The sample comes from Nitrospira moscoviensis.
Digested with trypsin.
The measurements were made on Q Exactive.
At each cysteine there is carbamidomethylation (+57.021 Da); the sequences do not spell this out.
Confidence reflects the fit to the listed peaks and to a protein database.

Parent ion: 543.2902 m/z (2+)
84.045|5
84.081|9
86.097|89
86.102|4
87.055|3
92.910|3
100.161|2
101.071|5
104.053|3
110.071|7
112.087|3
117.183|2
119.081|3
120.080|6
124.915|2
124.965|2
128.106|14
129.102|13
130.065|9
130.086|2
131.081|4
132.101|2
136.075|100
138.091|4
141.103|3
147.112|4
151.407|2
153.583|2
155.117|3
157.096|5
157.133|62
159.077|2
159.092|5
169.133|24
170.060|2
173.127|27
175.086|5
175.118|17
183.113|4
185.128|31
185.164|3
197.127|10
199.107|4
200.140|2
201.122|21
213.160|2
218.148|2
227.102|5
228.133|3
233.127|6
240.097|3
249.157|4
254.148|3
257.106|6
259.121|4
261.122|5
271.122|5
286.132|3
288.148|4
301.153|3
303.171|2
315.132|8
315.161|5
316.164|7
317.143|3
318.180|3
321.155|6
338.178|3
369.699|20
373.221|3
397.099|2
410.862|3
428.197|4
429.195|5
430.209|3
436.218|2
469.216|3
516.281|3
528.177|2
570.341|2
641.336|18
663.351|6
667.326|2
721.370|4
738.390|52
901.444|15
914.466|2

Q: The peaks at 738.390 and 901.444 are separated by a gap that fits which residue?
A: Peak-to-peak difference 163.054; matches tyrosine (Y), residue mass 163.063.

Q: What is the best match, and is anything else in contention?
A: AIYPVGFYR
Reliability: 0.98

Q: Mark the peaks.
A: 175.12 = y1, 338.18 = y2, 641.34 = y5, 738.39 = y6, 369.70 = y6^2+, 901.44 = y7, 185.13 = b2, 321.16 = y2-NH3, 721.37 = y6-NH3, 157.13 = a2, 129.10 = internal VG-CO, 157.10 = internal VG, 169.13 = internal PV-CO, 197.13 = internal PV, 233.13 = internal YP-CO, 254.15 = internal PVG, 261.12 = internal YP, 86.10 = imm(L/I), 112.09 = imm(R-NH3), 120.08 = imm(F), 136.08 = imm(Y)

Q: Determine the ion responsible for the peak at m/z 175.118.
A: m/z 175.118 is identified as y1, representing the last residue (R), charge 1+.

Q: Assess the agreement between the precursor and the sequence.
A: The error is -4.3 ppm relative to the theoretical m/z of 543.2926.

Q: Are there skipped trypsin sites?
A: Missed cleavages: none.

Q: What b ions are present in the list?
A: b2.